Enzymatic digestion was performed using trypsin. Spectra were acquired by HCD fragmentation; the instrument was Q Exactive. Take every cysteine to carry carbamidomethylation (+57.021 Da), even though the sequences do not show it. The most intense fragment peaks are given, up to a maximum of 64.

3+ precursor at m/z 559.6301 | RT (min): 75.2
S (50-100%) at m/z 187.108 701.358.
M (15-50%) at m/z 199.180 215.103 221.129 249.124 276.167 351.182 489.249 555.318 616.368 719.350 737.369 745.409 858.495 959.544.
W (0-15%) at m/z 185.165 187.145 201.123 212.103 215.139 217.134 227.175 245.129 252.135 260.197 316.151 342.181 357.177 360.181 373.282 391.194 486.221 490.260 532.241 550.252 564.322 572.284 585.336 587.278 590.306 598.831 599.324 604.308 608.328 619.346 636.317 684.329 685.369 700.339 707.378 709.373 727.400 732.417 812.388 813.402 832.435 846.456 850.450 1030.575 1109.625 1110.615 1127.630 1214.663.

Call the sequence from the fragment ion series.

The precursor ion at m/z 559.6301 carries charge 3+, so its neutral mass is 1675.868 Da.

For the y series, read from the C-terminus and start from water plus a proton (19.018):
y2 260.197: +241.179 = a mass that would fit K + L/I
y3 373.282: +113.085 = L/I
y5 616.368: +243.086 = a mass that would fit D + Q, or E + N, or G + W
y6 745.409: +129.041 = E
y7 858.495: +113.086 = L/I
y8 959.544: +101.049 = T
y9 1030.575: +71.031 = A
y10 1127.630: +97.055 = P
y11 1214.663: +87.033 = S
From: last y ion; to: whole peptide (MH+); difference: 462.21 = a gap, left open

We read the b series from the N-terminus, starting from a proton (1.007):
b2 215.103: +214.096 = a mass that would fit D + V
b3 316.151: +101.048 = T
b5 550.252: +234.101 = a mass that would fit A + Y, or F + S, or H + P

Given the precursor mass, the b ion at 316.151 and the y ion at 1214.663 break bonds that are 147.07 apart: F

Result: [214.096 Da]TFSPATLE[243.086 Da]L[241.179 Da], incomplete where a mass is shown. I and L are not distinguished.

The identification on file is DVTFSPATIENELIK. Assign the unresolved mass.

214.096 Da is DV, whose residues add up to 214.095.
243.086 Da is NE, whose residues add up to 243.086.
241.179 Da is IK, whose residues add up to 241.179.
Calculated mass 1675.867 Da; observed 1675.868 Da.

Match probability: 0.99
Annotated peaks:
  260.197 y2
  373.282 y3
  187.145 y3++
  616.368 y5
  745.409 y6
  858.495 y7
  959.544 y8
  1030.575 y9
  1127.630 y10
  564.322 y10++
  1214.663 y11
  215.103 b2
  316.151 b3
  550.252 b5
  727.400 y6-H2O
  1109.625 y10-H2O
  1110.615 y10-NH3
  555.318 y10-H2O++
  598.831 y11-H2O++
  599.324 y11-NH3++
  532.241 b5-H2O
  700.339 b7-H2O
  187.108 a2
  357.177 int. IEN
  486.221 int. IENE
Likely co-fragmented peptide: FPPFFTLQPNVDTR, 3+, precursor 560.29. Ions: b2 245.129, y2 276.167, b3 342.181, y3 391.194, b4 489.249, y4 490.260, y5 604.308, b5 636.317, y6 701.358, b6 737.369, b7 850.450